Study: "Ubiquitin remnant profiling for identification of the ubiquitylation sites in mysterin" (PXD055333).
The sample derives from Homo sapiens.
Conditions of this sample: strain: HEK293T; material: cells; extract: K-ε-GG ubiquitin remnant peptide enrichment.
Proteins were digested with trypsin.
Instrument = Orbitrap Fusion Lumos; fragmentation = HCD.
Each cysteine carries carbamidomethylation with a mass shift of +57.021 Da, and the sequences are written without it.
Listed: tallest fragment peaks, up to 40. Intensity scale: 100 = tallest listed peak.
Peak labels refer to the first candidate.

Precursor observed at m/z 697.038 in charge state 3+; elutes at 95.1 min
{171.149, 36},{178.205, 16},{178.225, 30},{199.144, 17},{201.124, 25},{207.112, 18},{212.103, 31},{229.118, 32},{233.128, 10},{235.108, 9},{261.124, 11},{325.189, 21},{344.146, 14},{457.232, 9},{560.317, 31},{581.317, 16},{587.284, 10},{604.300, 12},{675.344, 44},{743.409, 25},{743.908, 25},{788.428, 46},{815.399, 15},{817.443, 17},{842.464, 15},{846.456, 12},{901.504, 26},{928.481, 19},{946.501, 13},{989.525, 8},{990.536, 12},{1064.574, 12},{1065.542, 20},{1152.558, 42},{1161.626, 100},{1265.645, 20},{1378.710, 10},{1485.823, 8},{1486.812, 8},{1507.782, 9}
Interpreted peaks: 560.317 y4; 675.344 y5 +D; 788.428 y6 +L; 901.504 y7 +L; 1064.574 y8 +Y; 1161.626 y9 +P; 581.317 y9(2+); 1485.823 y12 +PNL; 743.409 y12(2+); 229.118 b2 +LD; 457.232 b4 +LD; 604.300 b5 +F; 815.399 b7 +PN; 928.481 b8 +L; 201.124 a2; 212.103 internal PN; 233.128 internal PY-CO; 261.124 internal PY; 325.189 internal PNL; 344.146 internal DLD; 743.908 y12(2+) iso1
Assignment: LDLDFPNLPYLLDGK(gg)NK 95%
PTMs: a diglycine remnant of ubiquitin on K15
Elemental formula: C96H149N23O29
Backbone bonds with an ion: 10 of 16
Source protein: Glutathione S-transferase Mu 3 (GSTM3, P21266)
Protein positions: 57-73
Protein's organism: Homo sapiens
Order not fixed by the main ion series: L1-D2, L3-D4, P6-N7, G14-K17